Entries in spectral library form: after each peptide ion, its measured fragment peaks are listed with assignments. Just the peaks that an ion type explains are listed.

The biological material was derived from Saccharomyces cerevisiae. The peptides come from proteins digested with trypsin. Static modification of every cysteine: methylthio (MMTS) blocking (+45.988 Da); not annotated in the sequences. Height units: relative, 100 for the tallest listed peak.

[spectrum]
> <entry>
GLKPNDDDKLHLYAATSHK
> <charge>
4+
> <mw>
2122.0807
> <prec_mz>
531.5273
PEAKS
110.072 33 "imm(H)"
129.103 100 "y1-H2O"
130.087 8 "y1-NH3"
136.076 35 "imm(Y)"
143.118 37 "a2"
147.114 12 "y1"
171.114 6 "b2"
284.173 6 "y2"
371.206 5 "y3"
442.161 6 "internal PNDD"
461.918 6 "y12+++"
472.253 10 "y4"
514.271 5 "y9++"
525.276 5 "y5-H2O"
543.290 16 "y5"
596.319 6 "y6-H2O"
608.972 12 "y16+++"
609.305 17 "y16+++ iso1"
614.329 28 "y6"
617.319 31 "b11++"
651.663 8 "y17+++"
673.859 10 "b12++"
740.363 4 "b7"
777.394 17 "y7"
864.429 4 "y15++"
890.475 6 "y8"
How sure: 0.99

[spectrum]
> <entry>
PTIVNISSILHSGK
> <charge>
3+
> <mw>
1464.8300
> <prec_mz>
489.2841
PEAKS
110.072 61 "imm(H)"
129.102 48 "y1-H2O"
130.087 22 "y1-NH3"
147.113 32 "y1"
171.113 46 "a2"
181.098 22 "b2-H2O"
187.144 32 "internal TI-CO"
199.109 37 "b2"
204.135 29 "y2"
215.140 23 "internal TI"
227.177 23 "internal IL"
291.167 33 "y3"
294.183 26 "b3-H2O"
312.194 28 "b3"
327.205 18 "internal IVN"
411.264 28 "b4"
428.228 54 "y4"
508.281 27 "b5-NH3"
525.307 88 "b5"
541.313 64 "y5"
638.388 18 "b6"
654.394 25 "y6"
741.428 79 "y7"
828.460 100 "y8"
1055.592 24 "y10"
How sure: 0.99

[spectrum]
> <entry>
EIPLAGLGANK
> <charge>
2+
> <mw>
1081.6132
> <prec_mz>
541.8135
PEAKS
102.055 21 "a1"
129.103 59 "y1-H2O"
147.113 28 "y1"
215.140 89 "a2"
420.753 61 "y9++"
559.322 31 "y6"
630.361 100 "y7"
743.445 39 "y8"
840.497 65 "y9"
How sure: 0.99